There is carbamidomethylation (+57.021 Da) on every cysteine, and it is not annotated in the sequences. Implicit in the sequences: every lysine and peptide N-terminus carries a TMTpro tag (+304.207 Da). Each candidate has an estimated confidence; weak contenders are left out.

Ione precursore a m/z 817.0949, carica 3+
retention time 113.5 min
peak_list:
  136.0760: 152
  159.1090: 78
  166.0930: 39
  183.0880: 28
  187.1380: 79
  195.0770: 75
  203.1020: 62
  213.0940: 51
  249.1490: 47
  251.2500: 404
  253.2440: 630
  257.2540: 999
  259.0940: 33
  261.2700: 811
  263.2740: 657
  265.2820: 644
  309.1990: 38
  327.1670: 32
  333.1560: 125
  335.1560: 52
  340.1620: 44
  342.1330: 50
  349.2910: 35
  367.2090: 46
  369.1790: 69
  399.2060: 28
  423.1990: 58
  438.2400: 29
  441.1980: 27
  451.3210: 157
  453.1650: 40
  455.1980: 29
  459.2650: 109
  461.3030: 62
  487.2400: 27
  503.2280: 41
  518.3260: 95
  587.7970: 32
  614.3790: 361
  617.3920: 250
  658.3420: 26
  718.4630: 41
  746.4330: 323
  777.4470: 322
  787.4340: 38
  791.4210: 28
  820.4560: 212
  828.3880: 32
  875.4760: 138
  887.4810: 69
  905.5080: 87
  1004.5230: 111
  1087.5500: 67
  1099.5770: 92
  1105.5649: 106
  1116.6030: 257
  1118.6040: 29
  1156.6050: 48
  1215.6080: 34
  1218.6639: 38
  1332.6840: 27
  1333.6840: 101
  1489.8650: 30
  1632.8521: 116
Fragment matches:
451.3210  y1
614.3790  y2
777.4470  y3
905.5080  y4
1116.6030  y6
461.3030  b2
518.3260  b3
617.3920  b4
746.4330  b5
875.4760  b6
1004.5230  b7
1105.5649  b8
1218.6639  b9
1333.6840  b10
1099.5770  y6-17
1087.5500  b8-18
340.1620  PNQ internal
503.2280  PNQY internal
136.0760  Imm-Y
Top candidate: GVGVEEETLDPNQYYK [very strong]
Monoisotopic mass: 2448.2670 Da
Error: -1.7 ppm
Matched intensity: 31%
Cleavages seen: 13 of 15
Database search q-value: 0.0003
Source protein: Lysine--tRNA ligase (KARS1, P37879)
Neutral mass: 2448.263 Da

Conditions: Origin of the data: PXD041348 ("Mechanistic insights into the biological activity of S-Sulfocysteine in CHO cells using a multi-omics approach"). The sample comes from Cricetulus griseus. The study examines how S-sulfocysteine, a cysteine derivative used in feeds, is taken up and metabolized by antibody-producing CHO-K1 GS cells during a fed-batch process. Cells fed cysteine or S-sulfocysteine were sampled over culture days for metabolomics and TMT-based proteomics. These runs are high-pH fractions of one TMT-multiplexed day-10 proteome sample. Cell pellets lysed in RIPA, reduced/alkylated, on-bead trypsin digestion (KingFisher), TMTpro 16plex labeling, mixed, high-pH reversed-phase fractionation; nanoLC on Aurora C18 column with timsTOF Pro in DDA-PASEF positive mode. The sample: run type: fraction series; strain: CHO-K1 GS; material: cells; extract: tryptic peptides, high pH reversed-phase fraction; fraction: fraction 2. Enzyme: trypsin. MS instrument: timsTOF Pro.